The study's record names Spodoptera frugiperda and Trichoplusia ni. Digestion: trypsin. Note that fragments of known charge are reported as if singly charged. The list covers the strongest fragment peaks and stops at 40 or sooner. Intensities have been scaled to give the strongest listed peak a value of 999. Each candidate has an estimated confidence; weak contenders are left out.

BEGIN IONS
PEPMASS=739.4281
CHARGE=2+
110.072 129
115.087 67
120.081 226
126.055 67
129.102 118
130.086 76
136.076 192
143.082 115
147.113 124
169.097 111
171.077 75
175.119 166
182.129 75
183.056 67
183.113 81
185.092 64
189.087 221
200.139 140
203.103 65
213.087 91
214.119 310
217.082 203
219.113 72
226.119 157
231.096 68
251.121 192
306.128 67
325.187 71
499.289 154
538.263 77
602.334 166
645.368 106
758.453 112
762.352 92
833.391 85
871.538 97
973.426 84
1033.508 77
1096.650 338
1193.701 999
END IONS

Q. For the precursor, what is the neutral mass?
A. 1476.842 Da, which is the difference m/z − 1.00728 multiplied by 2.

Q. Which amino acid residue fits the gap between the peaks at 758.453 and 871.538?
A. Gap 113.085: leucine or isoleucine (L/I), residue mass 113.084.

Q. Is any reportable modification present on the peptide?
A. No.

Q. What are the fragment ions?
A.
mz,ion
115.087,a2+
143.082,b2+
175.119,y1+
214.119,b3+
645.368,y7+
758.453,y8+
871.538,y9+
1096.650,y11+
1193.701,y12+

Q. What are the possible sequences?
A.
#1 AAAAPPQLLAVASAAR | 99%

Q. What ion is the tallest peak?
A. The ion at m/z 1193.701 is y12+, corresponding to the last 12 residues (PPQLLAVASAAR), charge 1+.